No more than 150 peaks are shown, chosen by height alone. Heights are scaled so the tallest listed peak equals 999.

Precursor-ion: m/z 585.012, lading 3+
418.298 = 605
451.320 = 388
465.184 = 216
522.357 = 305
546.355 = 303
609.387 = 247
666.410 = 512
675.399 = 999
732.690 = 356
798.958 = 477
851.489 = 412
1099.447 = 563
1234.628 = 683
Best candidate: [TMTpro]-IQEARGQGSAK[TMTpro]
How sure: almost certain, 99%
Could also be: none
Molecular formula: C62[13C]14H131N19[15N]4O23
Calculated monoisotopic mass: 1752.0139 Da
Explained intensity: 62%
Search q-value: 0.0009
Precursor neutral mass: 1752.014 Da
Residues whose order the peaks leave open: A4-R5, G6-Q7
Peak identities: 675.399 is b3 | 418.298 is b1 | 666.410 is y4 | 851.489 is y6 | 451.320 is y1 | 522.357 is y2 | 546.355 is b2 | 609.387 is y3

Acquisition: The sample was sourced from Homo sapiens. Conditions of this sample: run type: fraction series; extract: whole proteome (no phospho-enrichment); tmt channels: vehicle (DMSO) or ALK inhibitor (AL1), monoculture or coculture with fibroblasts, 4 replicates each; fraction: 15. The protein sample was treated with trypsin for digestion. Tandem mass spectra were obtained on Q Exactive.